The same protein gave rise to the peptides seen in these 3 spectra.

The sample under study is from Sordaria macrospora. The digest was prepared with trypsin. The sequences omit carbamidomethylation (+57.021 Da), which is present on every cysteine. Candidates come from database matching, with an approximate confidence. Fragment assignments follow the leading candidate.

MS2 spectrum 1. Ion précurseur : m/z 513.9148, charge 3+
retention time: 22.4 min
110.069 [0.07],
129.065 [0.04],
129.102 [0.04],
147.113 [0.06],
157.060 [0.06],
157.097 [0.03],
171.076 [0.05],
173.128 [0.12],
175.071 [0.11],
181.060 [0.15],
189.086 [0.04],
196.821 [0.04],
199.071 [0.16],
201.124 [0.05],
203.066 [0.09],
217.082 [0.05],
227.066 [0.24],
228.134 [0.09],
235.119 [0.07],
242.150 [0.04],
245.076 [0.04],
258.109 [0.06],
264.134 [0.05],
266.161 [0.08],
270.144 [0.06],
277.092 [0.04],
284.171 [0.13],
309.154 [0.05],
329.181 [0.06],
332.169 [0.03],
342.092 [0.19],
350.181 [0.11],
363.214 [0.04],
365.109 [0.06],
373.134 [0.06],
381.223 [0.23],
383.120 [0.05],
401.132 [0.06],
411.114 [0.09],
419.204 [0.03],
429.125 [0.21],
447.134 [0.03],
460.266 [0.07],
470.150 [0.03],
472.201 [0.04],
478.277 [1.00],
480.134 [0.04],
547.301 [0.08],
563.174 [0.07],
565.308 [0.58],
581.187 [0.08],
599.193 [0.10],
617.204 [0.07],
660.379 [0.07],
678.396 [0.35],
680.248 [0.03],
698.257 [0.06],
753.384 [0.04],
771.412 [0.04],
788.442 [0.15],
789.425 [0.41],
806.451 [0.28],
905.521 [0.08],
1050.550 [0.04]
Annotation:
immonium H: 110.069
y1-18: 129.102
y1: 147.113
SS-18 internal: 157.060
ST-18 internal: 171.076
TV-28 internal: 173.128
SS internal: 175.071
ST internal: 189.086
TV internal: 201.124
DS internal: 203.066
a2: 217.082
b2-18: 227.066
VQ internal: 228.134
PH internal: 235.119
QL internal: 242.150
b2: 245.076
y2-18: 266.161
y2: 284.171
TVQ internal: 329.181
PPH internal: 332.169
b3-18: 342.092
y3-18: 363.214
y3: 381.223
SPPH internal: 419.204
b4-18: 429.125
b4: 447.134
y4-18: 460.266
y4: 478.277
y10(2+): 547.301
y5: 565.308
b6-18: 617.204
y6-18: 660.379
y6: 678.396
y7-18: 788.442
y7-17: 789.425
y7: 806.451
y8: 905.521
Possible sequences:
#1 EDDSSTVQLSPPHK (0.99)

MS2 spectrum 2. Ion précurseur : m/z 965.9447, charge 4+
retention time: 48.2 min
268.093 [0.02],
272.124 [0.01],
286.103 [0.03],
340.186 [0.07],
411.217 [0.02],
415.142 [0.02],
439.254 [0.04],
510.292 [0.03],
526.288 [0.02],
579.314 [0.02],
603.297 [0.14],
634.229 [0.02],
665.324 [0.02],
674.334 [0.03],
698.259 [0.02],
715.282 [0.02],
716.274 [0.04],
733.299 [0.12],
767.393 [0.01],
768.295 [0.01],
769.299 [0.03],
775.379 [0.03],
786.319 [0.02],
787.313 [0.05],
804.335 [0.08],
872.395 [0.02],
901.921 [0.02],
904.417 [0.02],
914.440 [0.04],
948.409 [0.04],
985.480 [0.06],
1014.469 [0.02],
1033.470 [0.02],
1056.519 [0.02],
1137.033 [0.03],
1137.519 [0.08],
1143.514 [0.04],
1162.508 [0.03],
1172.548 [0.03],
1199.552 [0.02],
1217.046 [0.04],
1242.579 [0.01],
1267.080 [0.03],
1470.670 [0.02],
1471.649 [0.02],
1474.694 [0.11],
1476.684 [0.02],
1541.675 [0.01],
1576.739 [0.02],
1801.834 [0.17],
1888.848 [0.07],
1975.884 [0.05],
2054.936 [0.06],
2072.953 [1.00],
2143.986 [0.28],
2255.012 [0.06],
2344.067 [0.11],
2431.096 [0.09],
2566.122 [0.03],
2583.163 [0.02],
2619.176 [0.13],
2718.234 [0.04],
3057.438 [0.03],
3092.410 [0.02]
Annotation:
AEA internal: 272.124
b3-18: 286.103
PIE internal: 340.186
b4-18: 415.142
PIEV internal: 439.254
PIEVS internal: 526.288
y5: 603.297
b6: 634.229
y6: 674.334
b7-18: 715.282
b7-17: 716.274
b7: 733.299
y7: 775.379
b8-18: 786.319
b8-17: 787.313
b8: 804.335
y8: 904.417
b10: 1014.469
y9: 1033.470
y21(2+): 1137.033
b11: 1143.514
y10: 1162.508
y22(2+): 1172.548
b12: 1242.579
b29-17(2+): 1470.670
y13: 1474.694
y16: 1801.834
y17: 1888.848
y18: 1975.884
y19-18: 2054.936
y19: 2072.953
y20: 2143.986
y21-18: 2255.012
y22: 2344.067
y23: 2431.096
y25: 2619.176
y26: 2718.234
y29: 3057.438
Possible sequences:
#1 DSTESNVAPIEVSTSAEAPSSPETPSKEEETAPEETK (0.99)

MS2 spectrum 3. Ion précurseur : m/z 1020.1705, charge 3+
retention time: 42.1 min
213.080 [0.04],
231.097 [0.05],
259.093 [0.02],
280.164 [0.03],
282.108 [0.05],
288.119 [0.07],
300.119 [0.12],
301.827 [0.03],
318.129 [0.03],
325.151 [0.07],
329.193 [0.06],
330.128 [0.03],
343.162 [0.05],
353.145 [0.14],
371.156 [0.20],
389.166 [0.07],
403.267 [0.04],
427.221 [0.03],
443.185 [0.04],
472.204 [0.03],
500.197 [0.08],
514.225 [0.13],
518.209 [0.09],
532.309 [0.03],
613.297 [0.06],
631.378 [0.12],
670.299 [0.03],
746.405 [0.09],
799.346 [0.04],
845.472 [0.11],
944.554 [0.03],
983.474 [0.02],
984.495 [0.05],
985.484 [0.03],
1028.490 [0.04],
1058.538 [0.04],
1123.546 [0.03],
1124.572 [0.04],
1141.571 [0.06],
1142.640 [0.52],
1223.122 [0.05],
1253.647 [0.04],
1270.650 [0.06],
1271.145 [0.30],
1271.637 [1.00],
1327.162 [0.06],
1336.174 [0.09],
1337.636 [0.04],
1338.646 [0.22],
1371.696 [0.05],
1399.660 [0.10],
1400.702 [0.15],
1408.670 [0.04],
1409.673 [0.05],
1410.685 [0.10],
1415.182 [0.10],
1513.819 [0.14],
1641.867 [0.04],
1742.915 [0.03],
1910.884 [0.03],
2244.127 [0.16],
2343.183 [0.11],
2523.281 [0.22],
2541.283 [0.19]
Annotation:
b2: 231.097
EE internal: 259.093
SAE internal: 288.119
b3-18: 300.119
b3: 318.129
VEN-18 internal: 325.151
VEN internal: 343.162
b4-18: 371.156
b4: 389.166
y3: 403.267
EPTV internal: 427.221
VENE internal: 472.204
b5-18: 500.197
b5: 518.209
y4: 532.309
y5: 631.378
y6: 746.405
y7: 845.472
y10: 1142.640
y22(2+): 1271.145
y23-17(2+): 1327.162
y13: 1513.819
y19: 2244.127
y20: 2343.183
y22-18: 2523.281
y22: 2541.283
Possible sequences:
#1 ETSAEPTVENEETKIEEPTVVDVEQKK (0.99)

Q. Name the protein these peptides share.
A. AMP-activated protein kinase glycogen-binding domain-containing protein (SMACR_07073, A0A8S8ZLW7).

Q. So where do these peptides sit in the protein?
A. DSTESNVAPIEVSTSAEAPSSPETPSKEEETAPEETK (244-280), ETSAEPTVENEETKIEEPTVVDVEQKK (330-356), EDDSSTVQLSPPHK (1151-1164).

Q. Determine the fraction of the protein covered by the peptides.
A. 78/1369 residues (6%).